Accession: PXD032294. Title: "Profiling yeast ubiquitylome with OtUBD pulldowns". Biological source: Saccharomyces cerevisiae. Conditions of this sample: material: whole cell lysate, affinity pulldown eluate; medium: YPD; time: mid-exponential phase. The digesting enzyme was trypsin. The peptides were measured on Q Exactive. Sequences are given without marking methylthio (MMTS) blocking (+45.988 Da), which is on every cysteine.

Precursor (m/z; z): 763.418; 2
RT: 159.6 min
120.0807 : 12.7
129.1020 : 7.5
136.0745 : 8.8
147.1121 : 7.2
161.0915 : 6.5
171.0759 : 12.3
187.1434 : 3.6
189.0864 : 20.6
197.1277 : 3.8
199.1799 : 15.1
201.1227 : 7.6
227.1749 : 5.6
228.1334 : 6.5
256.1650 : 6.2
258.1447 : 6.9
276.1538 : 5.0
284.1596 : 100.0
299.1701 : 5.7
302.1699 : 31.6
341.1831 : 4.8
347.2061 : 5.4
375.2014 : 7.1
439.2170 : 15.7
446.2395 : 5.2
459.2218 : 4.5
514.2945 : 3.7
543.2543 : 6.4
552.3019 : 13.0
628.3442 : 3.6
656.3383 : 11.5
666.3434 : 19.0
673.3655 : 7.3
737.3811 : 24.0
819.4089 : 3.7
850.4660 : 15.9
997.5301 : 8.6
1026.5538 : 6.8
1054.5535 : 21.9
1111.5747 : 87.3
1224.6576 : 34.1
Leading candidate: STIIGGFLANLYEK - confident
Modifications: none
Elemental formula: C71H112N16O21
Monoisotopic mass: 1524.8188 Da
Intensity explained: 86%
Bonds covered: 12 of 13
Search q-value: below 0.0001
Protein: Arginine--tRNA ligase, cytoplasmic (YDR341C, Q05506)
Location: 165-178
Taxon: Saccharomyces cerevisiae
Observed mass: 1524.821 Da
Identified fragments: 120.0807: immonium F, 129.1020: y1-H2O, 136.0745: immonium Y, 147.1121: y1, 161.0915: a2, 171.0759: b2-H2O, 189.0864: b2, 199.1799: internal II-CO, 227.1749: internal II, 228.1334: internal NL, 258.1447: y2-H2O, 276.1538: y2, 284.1596: b3-H2O, 299.1701: internal LAN, 302.1699: b3, 375.2014: internal IGGF, 439.2170: y3, 446.2395: internal FLAN, 552.3019: y4, 666.3434: y5, 737.3811: y6, 850.4660: y7, 997.5301: y8, 1054.5535: y9, 1111.5747: y10, 1224.6576: y11